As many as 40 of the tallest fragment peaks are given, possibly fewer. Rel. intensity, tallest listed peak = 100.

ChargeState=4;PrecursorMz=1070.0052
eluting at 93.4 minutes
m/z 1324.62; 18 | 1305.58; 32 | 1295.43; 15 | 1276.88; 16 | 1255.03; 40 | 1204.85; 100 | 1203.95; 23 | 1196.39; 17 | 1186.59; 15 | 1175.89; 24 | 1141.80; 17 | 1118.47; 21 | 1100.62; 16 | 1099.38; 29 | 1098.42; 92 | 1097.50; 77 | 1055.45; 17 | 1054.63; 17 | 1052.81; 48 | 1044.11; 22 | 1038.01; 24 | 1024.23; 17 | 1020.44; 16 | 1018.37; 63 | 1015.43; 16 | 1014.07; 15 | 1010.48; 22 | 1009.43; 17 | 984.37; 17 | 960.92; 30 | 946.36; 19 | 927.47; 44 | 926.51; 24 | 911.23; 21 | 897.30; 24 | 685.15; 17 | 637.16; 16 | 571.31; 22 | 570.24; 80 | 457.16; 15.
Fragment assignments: 457.16 = b2, 570.24 = b3, 571.31 = b3 iso1, 637.16 = y3, 960.92 = y14++, 984.37 = y6, 1018.37 = y15++, 1097.50 = b8, 1098.42 = y7, 1099.38 = y7 iso1, 1118.47 = y17++, 1175.89 = y18++, 1203.95 = y19++, 1255.03 = y20++, 1295.43 = b10, 1305.58 = y21++, 1324.62 = y9
Top hit: (+229.16)-NILPDEGEPTDEETTGDISDSM(+15.99)DFVLLNFAEM(+15.99)NK(+229.16) [90%]
Bond coverage: 15 of 33
Residues whose order the peaks leave open: N1-I2, P4-E8, P9-T10, D11-E13, I18-S19, S21-V25, F29-E31, M32-K34

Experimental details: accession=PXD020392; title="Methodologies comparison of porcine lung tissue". The sample originates from Sus scrofa domesticus. Experimental condition: material: lung tissue; tmt mix: control and hydrogen sulfide inhalation lung samples; fraction: fraction 4. The sample was digested using trypsin. MS instrument: Orbitrap Fusion Lumos | fragmentation: CID. Low-resolution MS/MS; allow 0.5 m/z on fragment masses.